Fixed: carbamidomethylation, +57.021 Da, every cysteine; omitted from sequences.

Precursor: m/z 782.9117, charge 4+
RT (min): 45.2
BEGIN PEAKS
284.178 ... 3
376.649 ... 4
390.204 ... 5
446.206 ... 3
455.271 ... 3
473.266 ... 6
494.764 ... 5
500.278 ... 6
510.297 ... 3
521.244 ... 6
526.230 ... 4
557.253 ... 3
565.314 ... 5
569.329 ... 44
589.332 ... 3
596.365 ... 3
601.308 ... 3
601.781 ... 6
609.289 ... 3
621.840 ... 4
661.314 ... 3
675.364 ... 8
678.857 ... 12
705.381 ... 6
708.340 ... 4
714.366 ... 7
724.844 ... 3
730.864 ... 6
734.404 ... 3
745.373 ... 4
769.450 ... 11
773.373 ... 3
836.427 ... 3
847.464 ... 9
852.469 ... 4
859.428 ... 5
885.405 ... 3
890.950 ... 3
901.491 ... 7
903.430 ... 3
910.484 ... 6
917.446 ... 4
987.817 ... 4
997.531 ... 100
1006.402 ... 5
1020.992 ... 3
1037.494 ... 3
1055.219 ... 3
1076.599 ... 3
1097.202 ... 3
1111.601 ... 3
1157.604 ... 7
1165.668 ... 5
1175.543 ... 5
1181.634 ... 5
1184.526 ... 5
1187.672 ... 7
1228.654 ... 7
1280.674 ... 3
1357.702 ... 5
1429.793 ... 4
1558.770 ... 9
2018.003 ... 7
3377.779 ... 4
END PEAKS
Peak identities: y5 = 569.329, y7 +SI = 769.450, y9 +PM = 997.531, b11 = 1157.604, b12 +A = 1228.654, b14(2+) +AG = 678.857, b15(2+) +A = 714.366, b16 +M = 1558.770, b25(2+) = 1280.674, b8-18 = 852.469, b9-17 = 910.484, b15-18(2+) = 705.381, internal-FLE = 390.204, internal-MFLE = 521.244
Candidate: AVLTIDEKGTEAAGAMFLEAIPMSIPPEVK
Reliability: fairly confident
Mods: none
Chemical formula: C140H230N32O44S2
Monoisotopic mass: 3127.6185 Da
Mass error: -0.3 ppm
Organism: Homo sapiens
Observed mass: 3127.618 Da
Residues the ladder does not order: A1-E11, A13-G14, F17-I21, P22-M23, S24-I25, P26-K30

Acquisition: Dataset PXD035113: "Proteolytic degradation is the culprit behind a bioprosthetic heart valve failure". This one is from Homo sapiens. Digest: trypsin. The experiment used maXis as its mass spectrometer.